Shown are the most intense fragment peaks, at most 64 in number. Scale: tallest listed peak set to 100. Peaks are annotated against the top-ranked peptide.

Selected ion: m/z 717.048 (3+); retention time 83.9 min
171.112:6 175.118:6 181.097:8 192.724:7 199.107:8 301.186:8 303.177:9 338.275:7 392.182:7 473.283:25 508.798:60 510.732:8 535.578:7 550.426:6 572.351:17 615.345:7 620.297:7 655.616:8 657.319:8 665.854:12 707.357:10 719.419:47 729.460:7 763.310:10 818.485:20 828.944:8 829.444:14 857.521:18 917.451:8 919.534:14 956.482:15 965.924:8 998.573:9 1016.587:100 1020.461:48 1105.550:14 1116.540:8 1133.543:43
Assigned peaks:
175.118	y1
303.177	y3
473.283	y5
572.351	y6
719.419	y7
818.485	y8
919.534	y9
1016.587	y10
508.798	y10²⁺
171.112	b1
1020.461	b9
510.732	b9²⁺
1133.543	b10
998.573	y10-H2O
917.451	y18-NH3²⁺
657.319	b12-H2O²⁺
1105.550	a10
181.097	int PT-H2O
199.107	int PT
615.345	int PTVFVA
Possible identities: {"(+57.02)-IKAEYEGDGIPTVFVAVAGR": "medium"}
Precursor neutral mass: 2148.122 Da

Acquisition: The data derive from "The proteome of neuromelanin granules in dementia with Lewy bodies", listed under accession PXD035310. Source species: Homo sapiens. The proteins underwent trypsin digestion. Peptides were fragmented with HCD and the spectra were recorded on Orbitrap Fusion Lumos.